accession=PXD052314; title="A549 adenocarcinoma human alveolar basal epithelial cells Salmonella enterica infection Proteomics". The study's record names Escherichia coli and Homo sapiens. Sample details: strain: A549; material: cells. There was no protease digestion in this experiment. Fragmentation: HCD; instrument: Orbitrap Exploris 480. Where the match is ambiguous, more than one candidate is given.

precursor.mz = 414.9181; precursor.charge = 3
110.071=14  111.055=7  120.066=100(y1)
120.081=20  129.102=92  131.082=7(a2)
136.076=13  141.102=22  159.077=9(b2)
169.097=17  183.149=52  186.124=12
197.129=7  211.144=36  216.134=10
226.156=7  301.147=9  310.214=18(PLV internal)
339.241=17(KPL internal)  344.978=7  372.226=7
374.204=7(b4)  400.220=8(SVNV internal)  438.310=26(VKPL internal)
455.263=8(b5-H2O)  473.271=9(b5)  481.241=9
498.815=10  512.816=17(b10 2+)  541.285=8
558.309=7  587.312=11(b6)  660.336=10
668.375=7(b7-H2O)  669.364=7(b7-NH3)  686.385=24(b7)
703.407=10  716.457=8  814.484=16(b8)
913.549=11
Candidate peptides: {"ASKSVNVKPLVT": 0.99}
PTMs: none; Chemical formula: C55H99N15O17; From protein: Sorbitol dehydrogenase (SORD, Q00796); Residues the ladder does not order: A1-S2, K3-S4, P9-L10